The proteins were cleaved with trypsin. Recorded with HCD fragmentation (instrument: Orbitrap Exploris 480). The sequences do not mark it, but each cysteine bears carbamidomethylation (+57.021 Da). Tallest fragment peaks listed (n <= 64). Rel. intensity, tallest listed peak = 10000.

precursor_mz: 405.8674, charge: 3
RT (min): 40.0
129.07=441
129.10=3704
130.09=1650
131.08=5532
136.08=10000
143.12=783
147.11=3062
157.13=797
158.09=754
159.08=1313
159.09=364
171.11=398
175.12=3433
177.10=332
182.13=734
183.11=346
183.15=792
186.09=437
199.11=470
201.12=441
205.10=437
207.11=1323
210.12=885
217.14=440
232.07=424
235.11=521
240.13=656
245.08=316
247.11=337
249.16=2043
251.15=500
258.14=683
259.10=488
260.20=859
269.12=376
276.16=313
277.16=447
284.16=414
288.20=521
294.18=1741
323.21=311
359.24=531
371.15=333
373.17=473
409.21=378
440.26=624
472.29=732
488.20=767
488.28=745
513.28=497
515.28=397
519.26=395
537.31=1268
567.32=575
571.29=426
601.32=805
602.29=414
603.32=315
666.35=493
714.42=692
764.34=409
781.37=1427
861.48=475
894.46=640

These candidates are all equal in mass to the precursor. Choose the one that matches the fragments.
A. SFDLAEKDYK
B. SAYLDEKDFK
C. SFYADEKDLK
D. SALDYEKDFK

B fits best.

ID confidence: 99%
Assignments: 129.10 [y1-18], 130.09 [y1-17], 131.08 [a2], 136.08 [immonium Y], 147.11 [y1], 159.08 [b2], 207.11 [int(AY-28)], 235.11 [int(AY)], 240.13 [int(EK-18)], 245.08 [int(DE)], 258.14 [int(EK)], 277.16 [y2-17], 294.18 [y2], 373.17 [int(DEK)], 409.21 [y3], 488.20 [int(DEKD)], 537.31 [y4], 666.35 [y5], 764.34 [y6-17], 781.37 [y6], 894.46 [y7]